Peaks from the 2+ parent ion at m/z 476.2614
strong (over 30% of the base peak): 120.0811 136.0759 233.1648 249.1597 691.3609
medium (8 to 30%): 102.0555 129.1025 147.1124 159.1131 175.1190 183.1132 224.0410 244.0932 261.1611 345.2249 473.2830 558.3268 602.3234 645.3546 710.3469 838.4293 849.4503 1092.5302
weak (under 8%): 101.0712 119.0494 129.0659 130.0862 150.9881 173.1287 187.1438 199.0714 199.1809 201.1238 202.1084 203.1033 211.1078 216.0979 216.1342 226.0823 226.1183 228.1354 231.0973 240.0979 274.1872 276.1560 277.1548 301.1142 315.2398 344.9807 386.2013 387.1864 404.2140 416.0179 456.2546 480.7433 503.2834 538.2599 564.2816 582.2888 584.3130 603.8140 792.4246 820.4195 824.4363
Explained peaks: 147.11 y1 +K; 276.16 y2 +E; 404.21 y3 +Q; 503.28 y4 +V; 691.36 y6 +ST; 838.43 y7 +F; 261.16 b2 +LF; 129.10 y1-H2O; 130.09 y1-NH3; 386.20 y3-H2O; 387.19 y3-NH3; 820.42 y7-H2O; 233.16 a2; 101.07 imm(Q); 102.06 imm(E); 120.08 imm(F)
Putative IDs:
1. LFSTVQEK (99%)
Mods: none
Mass error: +1.0 ppm
Matched intensity: 33%
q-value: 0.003
Protein: Phosphate acetyltransferase (pta, P39646)

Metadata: Organism(s): Bacillus subtilis subsp. subtilis str. 168. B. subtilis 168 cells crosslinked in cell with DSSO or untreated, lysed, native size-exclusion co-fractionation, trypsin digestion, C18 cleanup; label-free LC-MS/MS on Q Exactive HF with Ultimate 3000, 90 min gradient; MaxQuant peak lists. Recorded for this sample: strain: 168. Digestion protease: trypsin.